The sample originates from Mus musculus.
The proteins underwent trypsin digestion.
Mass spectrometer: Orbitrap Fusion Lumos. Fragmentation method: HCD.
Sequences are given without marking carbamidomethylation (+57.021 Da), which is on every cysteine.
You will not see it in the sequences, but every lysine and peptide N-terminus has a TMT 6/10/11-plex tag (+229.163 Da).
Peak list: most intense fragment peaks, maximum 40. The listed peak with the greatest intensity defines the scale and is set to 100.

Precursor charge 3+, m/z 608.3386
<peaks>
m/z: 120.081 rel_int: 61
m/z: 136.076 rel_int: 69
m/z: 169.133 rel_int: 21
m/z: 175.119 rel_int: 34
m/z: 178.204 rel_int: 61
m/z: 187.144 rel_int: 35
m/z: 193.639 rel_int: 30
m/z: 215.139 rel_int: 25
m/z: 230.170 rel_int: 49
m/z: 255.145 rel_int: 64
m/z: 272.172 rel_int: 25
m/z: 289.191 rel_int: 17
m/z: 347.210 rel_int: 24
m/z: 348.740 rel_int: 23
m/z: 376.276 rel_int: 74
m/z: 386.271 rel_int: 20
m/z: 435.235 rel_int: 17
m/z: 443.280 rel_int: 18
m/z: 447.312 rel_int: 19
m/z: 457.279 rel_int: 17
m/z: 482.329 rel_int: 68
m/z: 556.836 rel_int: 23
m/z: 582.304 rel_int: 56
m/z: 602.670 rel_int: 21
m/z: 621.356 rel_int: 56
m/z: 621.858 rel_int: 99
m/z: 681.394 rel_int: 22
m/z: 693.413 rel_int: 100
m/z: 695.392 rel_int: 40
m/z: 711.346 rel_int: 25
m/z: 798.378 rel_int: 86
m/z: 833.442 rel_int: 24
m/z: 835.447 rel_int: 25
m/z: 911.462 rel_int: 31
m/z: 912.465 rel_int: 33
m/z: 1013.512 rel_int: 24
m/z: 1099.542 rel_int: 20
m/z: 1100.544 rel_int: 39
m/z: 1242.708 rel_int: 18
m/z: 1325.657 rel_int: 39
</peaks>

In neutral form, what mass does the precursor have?
A neutral mass of 1821.994 Da follows from (m/z − 1.00728) × 3.

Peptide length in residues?
It has 13 residues.

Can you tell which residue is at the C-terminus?
Arginine [R].

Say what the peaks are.
120.081 [F immonium]; 136.076 [Y immonium]; 175.119 [y1]; 187.144 [internal TL-28]; 193.639 [b1^2]; 215.139 [internal TL]; 230.170 [cleaved tag]; 255.145 [y2-17]; 272.172 [y2]; 386.271 [b1]; 435.235 [y3]; 482.329 [b2-17]; 556.836 [b8^2]; 582.304 [y4]; 621.356 [b9^2]; 711.346 [y5]; 798.378 [y6]; 911.462 [y7]; 912.465 [y7 isotope]; 1099.542 [y9]

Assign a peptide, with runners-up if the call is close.
RIPQSTLSEFYPR
How sure: 99%